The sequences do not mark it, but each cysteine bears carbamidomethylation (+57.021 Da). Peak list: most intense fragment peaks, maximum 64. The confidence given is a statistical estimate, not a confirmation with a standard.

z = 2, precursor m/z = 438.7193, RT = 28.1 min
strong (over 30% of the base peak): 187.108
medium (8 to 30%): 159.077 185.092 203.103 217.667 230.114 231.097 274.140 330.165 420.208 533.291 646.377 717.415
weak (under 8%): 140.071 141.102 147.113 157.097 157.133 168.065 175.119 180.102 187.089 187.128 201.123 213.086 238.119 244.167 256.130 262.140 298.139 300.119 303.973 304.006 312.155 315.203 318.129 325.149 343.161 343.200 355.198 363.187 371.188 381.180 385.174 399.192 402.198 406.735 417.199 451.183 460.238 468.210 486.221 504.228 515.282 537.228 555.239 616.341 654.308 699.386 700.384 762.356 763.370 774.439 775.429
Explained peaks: y2 +PA = 187.108, y3 +S = 274.140, y5 +SV = 460.238, b2 +TE = 231.097, b3 +V = 330.165, b4 +S = 417.199, b5 +S = 504.228, y3-H2O = 256.130, y4-H2O = 355.198, b2-H2O = 213.086, b3-H2O = 312.155, b4-H2O = 399.192, b5-H2O = 486.221, a2 = 203.103, internal SP-CO = 157.097, internal SP = 185.092
Rank 1: TEVSSVSPA
Confidence in the match: almost certain
Elemental formula: C36H61N9O16
Precursor mass error: +0.5 ppm
Share of listed intensity explained: 49%
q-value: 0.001
Observed mass: 875.424 Da
Residues whose order the peaks leave open: T1-E2, P8-A9

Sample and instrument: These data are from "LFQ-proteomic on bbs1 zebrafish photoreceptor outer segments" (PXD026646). Sample origin: Danio rerio. Sample details: material: photoreceptor outer segments (retina); genotype: wild type sibling; time: adult, 5 months; extract: sucrose gradient enriched outer segments. The peptides result from digestion with trypsin. Mass spectrometer: Q Exactive HF. Fragmentation method: HCD.